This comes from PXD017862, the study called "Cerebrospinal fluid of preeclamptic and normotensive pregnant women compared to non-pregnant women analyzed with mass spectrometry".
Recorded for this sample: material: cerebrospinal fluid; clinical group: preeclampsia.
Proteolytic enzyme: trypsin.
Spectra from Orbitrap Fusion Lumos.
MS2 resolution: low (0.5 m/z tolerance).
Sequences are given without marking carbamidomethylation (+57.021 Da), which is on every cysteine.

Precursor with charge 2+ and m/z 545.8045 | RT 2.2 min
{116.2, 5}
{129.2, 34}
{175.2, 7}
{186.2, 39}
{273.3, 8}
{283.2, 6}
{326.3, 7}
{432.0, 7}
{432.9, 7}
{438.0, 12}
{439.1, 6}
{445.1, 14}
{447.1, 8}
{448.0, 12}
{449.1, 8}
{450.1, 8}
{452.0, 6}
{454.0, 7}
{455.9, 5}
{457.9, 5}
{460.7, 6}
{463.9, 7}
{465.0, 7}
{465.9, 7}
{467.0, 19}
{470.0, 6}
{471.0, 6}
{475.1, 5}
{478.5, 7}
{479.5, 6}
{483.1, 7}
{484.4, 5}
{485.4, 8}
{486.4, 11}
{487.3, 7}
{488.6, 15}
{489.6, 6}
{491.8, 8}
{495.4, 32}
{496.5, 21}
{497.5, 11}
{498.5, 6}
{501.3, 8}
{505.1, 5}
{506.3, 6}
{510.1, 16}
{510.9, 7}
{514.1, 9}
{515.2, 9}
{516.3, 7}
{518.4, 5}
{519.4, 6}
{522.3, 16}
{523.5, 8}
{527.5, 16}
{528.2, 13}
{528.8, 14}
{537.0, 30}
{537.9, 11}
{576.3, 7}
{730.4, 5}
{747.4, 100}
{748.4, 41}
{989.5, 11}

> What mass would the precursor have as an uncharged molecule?
In daltons, 1089.594, from (m/z − 1.00728) × 2.

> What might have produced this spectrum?
ASGKPKPSYR (99%)

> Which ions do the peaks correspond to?
ion	m/z
y1	175.2
b4-H2O	326.3
y8²⁺	467.0
y4	522.3
precursor-H2O²⁺	537.0
y6-NH3	730.4
y6	747.4
y6 isotope	748.4

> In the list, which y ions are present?
y1, y4, y6 and y8.

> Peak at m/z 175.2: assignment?
Assignment for m/z 175.2: y1, i.e. the last residue (R), charge 1+.